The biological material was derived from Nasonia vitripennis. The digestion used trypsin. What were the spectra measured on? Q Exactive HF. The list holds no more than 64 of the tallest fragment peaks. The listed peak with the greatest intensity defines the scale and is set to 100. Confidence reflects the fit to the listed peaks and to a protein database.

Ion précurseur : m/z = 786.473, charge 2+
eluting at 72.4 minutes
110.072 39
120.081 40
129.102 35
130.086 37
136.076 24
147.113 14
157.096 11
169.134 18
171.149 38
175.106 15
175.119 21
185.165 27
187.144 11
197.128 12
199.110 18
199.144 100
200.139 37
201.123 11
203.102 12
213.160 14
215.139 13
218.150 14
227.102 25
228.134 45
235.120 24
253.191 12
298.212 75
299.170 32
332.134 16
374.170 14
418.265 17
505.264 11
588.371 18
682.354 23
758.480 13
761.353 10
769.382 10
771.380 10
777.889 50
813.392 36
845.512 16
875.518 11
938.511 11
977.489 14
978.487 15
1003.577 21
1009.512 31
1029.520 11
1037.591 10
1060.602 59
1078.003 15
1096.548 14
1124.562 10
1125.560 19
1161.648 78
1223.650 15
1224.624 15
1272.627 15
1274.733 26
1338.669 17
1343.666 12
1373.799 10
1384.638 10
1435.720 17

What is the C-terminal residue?
K (lysine).

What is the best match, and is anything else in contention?
VVVITGGTSGIGLSIAK
Estimated probability: 99%

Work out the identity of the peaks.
{"y1": 147.113, "y2": 218.150, "y4": 418.265, "y6": 588.371, "y8": 758.480, "y9": 845.512, "y11": 1003.577, "y12": 1060.602, "y13": 1161.648, "y14": 1274.733, "y15": 1373.799, "b2": 199.144, "b3": 298.212, "y1-H2O": 129.102, "y1-NH3": 130.086, "y2-H2O": 200.139, "y2-NH3": 201.123, "a2": 171.149, "int. GIG": 228.134}
Likely also present: TTPEFIFHC(cam)QSPVMSTTFAR/3 at m/z 786.37, with y1 175.119, b2 203.102, y6 682.354, y7 813.392, y9 1009.512, y10 1096.548, y12 1384.638